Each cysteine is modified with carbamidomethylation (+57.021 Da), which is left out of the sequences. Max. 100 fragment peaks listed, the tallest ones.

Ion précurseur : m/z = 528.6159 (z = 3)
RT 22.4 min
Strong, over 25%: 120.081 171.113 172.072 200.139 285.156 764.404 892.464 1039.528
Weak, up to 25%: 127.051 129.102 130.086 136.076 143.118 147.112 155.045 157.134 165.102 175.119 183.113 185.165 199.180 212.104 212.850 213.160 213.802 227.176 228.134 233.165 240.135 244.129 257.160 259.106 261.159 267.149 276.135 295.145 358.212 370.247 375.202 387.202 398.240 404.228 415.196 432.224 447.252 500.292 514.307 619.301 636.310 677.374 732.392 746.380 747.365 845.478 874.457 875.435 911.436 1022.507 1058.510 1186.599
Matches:
#1 IGNLFFQSYRPNK (99%)
Modifications: none
Molecular formula: C74H110N20O19
Calculated monoisotopic mass: 1582.8256 Da
Precursor error: +0.2 ppm
Explained intensity: 79%
Bonds covered: 11 of 12
From protein: Cytochrome f (petA, A0A0G2QXK5)
Location: 132-144
Neutral mass: 1582.826 Da
Stretches of unproven order: I1-G2
Peaks accounted for:
120.081	imm(F)
129.102	y1-H2O
130.086	y1-NH3
136.076	imm(Y)
143.118	a2
147.112	y1
171.113	b2
172.072	int(GN)
200.139	int(NL-CO)
212.104	int(PN)
228.134	int(NL)
244.129	y2-NH3
257.160	a3
261.159	y2
267.149	int(FF-CO)
276.135	int(FQ)
285.156	b3
295.145	int(FF)
358.212	y3
370.247	a4
375.202	int(NLF)
398.240	b4
432.224	int(GNLF)
514.307	y4
677.374	y5
764.404	y6
874.457	y7-H2O
875.435	y7-NH3
892.464	y7
1022.507	y8-NH3
1039.528	y8
1186.599	y9

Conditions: The enzyme used for digestion was trypsin. MS/MS acquired on Q Exactive.